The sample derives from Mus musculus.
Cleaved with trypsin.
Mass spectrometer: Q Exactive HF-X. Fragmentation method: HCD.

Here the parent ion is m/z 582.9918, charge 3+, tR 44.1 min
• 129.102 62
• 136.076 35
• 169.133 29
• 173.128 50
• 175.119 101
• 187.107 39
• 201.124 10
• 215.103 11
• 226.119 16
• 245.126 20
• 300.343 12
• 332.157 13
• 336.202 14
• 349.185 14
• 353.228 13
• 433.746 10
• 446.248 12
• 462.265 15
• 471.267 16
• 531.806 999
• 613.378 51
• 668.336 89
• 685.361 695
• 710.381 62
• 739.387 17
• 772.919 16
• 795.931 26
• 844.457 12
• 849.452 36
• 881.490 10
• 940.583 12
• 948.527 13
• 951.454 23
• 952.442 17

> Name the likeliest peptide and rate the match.
RLNSVDPVRFTISSR
Est. probability: 99%

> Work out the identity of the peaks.
175.119 is y1 +R | 349.185 is y3 +SS | 462.265 is y4 +I | 710.381 is y6 +FT | 433.746 is y7^2+ +R | 531.806 is y9^2+ +PV | 739.387 is y13^2+ | 795.931 is y14^2+ +L | 471.267 is b4 | 685.361 is b6 +VD | 881.490 is b8 +PV | 245.126 is y2-NH3 | 332.157 is y3-NH3 | 849.452 is y7-NH3 | 948.527 is y8-NH3 | 668.336 is b6-NH3 | 173.128 is int(IS-CO) | 187.107 is int(SV) | 201.124 is int(IS) | 215.103 is int(VD) | 353.228 is int(PVR)

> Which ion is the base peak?
The peak at m/z 531.806 belongs to y9^2+, i.e. the last 9 residues (PVRFTISSR), charge 2+.

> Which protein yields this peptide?
tRNA pseudouridine synthase-like 1 (Pusl1, A2ADA5), residues 50 to 64.